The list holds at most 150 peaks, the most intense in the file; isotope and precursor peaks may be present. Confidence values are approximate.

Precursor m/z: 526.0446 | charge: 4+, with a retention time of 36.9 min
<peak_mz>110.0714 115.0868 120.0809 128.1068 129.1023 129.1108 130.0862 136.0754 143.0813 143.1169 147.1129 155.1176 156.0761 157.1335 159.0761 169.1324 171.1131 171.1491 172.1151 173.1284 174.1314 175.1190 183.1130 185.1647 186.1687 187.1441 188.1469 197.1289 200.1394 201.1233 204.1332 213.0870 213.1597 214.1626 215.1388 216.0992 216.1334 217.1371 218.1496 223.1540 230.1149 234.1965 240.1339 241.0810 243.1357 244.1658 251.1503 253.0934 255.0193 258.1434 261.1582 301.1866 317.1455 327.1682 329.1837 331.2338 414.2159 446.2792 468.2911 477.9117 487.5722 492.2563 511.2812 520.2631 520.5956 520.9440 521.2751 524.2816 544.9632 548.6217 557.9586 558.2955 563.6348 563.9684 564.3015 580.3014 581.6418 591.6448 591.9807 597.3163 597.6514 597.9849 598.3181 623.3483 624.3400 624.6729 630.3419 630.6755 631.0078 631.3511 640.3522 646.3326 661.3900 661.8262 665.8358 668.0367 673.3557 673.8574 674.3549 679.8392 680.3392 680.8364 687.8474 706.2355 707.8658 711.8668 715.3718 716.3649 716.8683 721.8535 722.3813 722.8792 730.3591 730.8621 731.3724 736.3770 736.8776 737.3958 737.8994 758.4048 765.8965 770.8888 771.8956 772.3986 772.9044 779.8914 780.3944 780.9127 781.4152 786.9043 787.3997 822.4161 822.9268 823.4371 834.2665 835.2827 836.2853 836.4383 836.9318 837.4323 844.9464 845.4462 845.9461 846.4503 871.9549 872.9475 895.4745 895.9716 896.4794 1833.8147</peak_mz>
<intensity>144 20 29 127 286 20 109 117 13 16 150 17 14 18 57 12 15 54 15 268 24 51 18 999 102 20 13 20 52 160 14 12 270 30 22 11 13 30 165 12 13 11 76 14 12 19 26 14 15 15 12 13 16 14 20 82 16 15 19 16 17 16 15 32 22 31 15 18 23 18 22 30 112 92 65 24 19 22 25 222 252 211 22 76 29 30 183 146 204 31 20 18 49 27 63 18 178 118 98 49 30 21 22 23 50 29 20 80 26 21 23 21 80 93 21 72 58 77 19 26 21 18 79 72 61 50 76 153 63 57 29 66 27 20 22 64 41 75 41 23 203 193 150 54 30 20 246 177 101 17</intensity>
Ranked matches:
1. VIVTGASKGIGREMAYHLAK (high, 99%)
Modifications: none; Formula: C93H157N27O26S; Theoretical neutral mass: 2100.1514 Da; Mass error: -1.0 ppm; Intensity explained: 67%; Backbone bonds with an ion: 11 of 19; From protein: 11-beta-hydroxysteroid dehydrogenase 1 (HSD11B1, P28845); Position in protein: 37-56; Observed mass: 2100.149 Da
Annotation: 147.1129 y1, 218.1496 y2, 331.2338 y3, 468.2911 y4, 673.3557 y12^2+, 737.3958 y13^2+, 780.9127 y14^2+, 520.9440 y14^3+, 844.9464 y16^2+, 563.6348 y16^3+, 895.4745 y17^2+, 597.3163 y17^3+, 630.3419 y18^3+, 668.0367 y19^3+, 213.1597 b2, 129.1023 y1-H2O, 130.0862 y1-NH3, 200.1394 y2-H2O, 201.1233 y2-NH3, 836.4383 y16-NH3^2+, 185.1647 a2, 143.1169 internal-GI-CO, 159.0761 internal-TG, 171.1131 internal-GI, 216.0992 internal-GAS, 216.1334 internal-SK, 223.1540 internal-HL-CO, 230.1149 internal-TGA, 240.1339 internal-VTG-H2O, 251.1503 internal-HL, 258.1434 internal-VTG, 317.1455 internal-TGAS, 329.1837 internal-VTGA, 414.2159 internal-YHL, 110.0714 imm. H, 136.0754 imm. Y, 186.1687 a2 isotope, 214.1626 b2 isotope, 521.2751 y14^3+ isotope, 563.9684 y16^3+ isotope, 564.3015 y16^3+ 2nd isotope, 597.6514 y17^3+ isotope, 597.9849 y17^3+ 2nd isotope, 598.3181 y17^3+ 3rd isotope, 630.6755 y18^3+ isotope, 631.0078 y18^3+ 2nd isotope, 673.8574 y12^2+ isotope, 674.3549 y12^2+ 2nd isotope, 737.8994 y13^2+ isotope, 781.4152 y14^2+ isotope, 845.4462 y16^2+ isotope, 845.9461 y16^2+ 2nd isotope, 846.4503 y16^2+ 3rd isotope, 895.9716 y17^2+ isotope, 896.4794 y17^2+ 2nd isotope

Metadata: Organism: Homo sapiens. The digest was prepared with trypsin. Dissociation method: HCD.